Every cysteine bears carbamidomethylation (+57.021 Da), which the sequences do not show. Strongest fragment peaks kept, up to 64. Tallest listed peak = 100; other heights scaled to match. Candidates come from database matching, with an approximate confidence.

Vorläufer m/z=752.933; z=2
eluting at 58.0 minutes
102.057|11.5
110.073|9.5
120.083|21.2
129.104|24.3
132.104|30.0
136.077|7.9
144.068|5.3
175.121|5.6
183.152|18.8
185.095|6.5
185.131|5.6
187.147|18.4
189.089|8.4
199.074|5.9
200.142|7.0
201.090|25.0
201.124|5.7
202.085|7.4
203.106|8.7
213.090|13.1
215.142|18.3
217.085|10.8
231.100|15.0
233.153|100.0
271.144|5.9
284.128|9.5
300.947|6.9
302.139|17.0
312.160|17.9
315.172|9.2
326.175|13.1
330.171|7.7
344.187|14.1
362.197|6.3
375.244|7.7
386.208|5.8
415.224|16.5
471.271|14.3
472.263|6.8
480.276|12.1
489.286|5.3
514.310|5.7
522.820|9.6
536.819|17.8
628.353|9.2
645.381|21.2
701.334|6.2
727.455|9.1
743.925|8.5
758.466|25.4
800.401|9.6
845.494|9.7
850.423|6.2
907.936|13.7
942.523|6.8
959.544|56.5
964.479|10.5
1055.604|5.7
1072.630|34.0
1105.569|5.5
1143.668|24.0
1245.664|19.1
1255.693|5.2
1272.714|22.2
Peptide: KFVNGVISNIAETI
Match confidence: fair
Not ruled out: KFVNVGISNIAETI - speculative
These differ by one swap of neighbours.
What each peak is under the best match: {"132.104": "y1+", "233.153": "y2+", "362.197": "y3+", "375.244": "b3+", "489.286": "b4+", "645.381": "b6+", "758.466": "b7+", "845.494": "b8+", "959.544": "b9+", "480.276": "b9++", "1072.630": "b10+", "536.819": "b10++", "1143.668": "b11+", "1272.714": "b12+", "215.142": "y2-H2O+", "344.187": "y3-H2O+", "415.224": "y4-H2O+", "942.523": "y9-NH3+", "472.263": "b4-NH3+", "628.353": "b6-NH3+", "1055.604": "b10-NH3+", "1255.693": "b12-NH3+", "743.925": "prec-H2O++", "185.131": "internal IA", "201.090": "internal AE", "201.124": "internal IS", "202.085": "internal SN", "203.106": "internal ET-CO", "213.090": "internal ET-H2O", "231.100": "internal ET", "271.144": "internal VNG", "284.128": "internal AET-H2O", "302.139": "internal AET", "315.172": "internal ISN", "386.208": "internal SNIA", "102.057": "immonium E", "120.083": "immonium F"}

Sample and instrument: Recorded for this sample: material: bacterial cells; medium: meat simulation medium; time: exponential growth phase. The proteins underwent trypsin digestion. These are HCD spectra acquired on Q Exactive HF-X.